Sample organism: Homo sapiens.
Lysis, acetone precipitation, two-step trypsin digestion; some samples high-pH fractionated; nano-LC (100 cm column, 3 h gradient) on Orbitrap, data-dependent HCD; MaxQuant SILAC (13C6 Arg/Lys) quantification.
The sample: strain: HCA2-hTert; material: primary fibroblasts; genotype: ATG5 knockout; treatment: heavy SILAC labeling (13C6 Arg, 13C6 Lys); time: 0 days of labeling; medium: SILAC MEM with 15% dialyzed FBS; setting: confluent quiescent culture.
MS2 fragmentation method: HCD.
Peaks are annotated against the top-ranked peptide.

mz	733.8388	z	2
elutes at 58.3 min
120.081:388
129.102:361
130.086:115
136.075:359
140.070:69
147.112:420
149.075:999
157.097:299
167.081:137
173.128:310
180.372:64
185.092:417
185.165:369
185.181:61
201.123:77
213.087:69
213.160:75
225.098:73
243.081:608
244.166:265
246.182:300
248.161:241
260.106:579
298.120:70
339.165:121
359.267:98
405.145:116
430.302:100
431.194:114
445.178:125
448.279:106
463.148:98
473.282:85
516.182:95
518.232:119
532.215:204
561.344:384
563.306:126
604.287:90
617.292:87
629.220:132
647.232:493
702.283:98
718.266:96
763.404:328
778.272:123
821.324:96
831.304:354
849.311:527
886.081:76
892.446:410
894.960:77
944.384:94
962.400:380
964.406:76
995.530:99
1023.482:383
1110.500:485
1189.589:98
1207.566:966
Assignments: 147.112 (y1), 246.182 (y2), 359.267 (y3), 430.302 (y4), 561.344 (y5), 763.404 (y7), 892.446 (y8), 1023.482 (y9), 1110.500 (y10), 1207.566 (y11), 604.287 (y11++), 260.106 (b2), 129.102 (y1-H2O), 130.086 (y1-NH3), 243.081 (b2-NH3), 405.145 (int SDMA), 431.194 (int DMAL), 445.178 (int PSME), 463.148 (int MESD), 647.232 (int PSMESD)
Candidate peptides:
1. MQPSMESDMALVK - 0.99
PTMs: none; Chemical formula: C60H103N15O21S3; Precursor mass error: +1.0 ppm; Protein's organism: Homo sapiens; Observed mass: 1465.663 Da